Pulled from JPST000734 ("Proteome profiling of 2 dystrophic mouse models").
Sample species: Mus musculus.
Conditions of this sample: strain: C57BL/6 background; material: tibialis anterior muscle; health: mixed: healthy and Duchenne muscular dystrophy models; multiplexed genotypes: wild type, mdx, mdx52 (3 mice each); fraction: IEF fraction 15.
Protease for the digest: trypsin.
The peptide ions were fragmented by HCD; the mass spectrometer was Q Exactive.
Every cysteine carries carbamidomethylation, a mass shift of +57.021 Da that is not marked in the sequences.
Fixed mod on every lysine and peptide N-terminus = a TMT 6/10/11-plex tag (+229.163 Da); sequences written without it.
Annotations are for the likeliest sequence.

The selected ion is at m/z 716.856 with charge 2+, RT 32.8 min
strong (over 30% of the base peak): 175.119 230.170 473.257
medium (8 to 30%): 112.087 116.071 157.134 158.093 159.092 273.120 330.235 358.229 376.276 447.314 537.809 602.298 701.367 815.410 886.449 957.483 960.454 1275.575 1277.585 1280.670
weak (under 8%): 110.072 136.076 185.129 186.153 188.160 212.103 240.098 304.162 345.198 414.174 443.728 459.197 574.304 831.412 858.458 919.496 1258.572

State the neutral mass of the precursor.
(m/z − 1.00728) × 2 = 1431.697 Da.

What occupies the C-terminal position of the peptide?
That is arginine (R).

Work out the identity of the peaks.
- 112.09: imm R-NH3
- 158.09: y1-NH3+
- 159.09: imm W
- 175.12: y1+
- 230.17: cleaved tag
- 273.12: y2-NH3+
- 330.24: a1+
- 358.23: b1+
- 459.20: y3-NH3+
- 473.26: b2+
- 574.30: a3+
- 602.30: b3+
- 701.37: b4+
- 815.41: b5+
- 831.41: y7+
- 858.46: a6+
- 886.45: b6+
- 957.48: b7+
- 960.45: y8+

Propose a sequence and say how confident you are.
QDEVNAAWDR
Reliability: secure, 99%

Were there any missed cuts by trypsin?
The peptide contains none.

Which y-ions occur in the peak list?
y1, y7 and y8.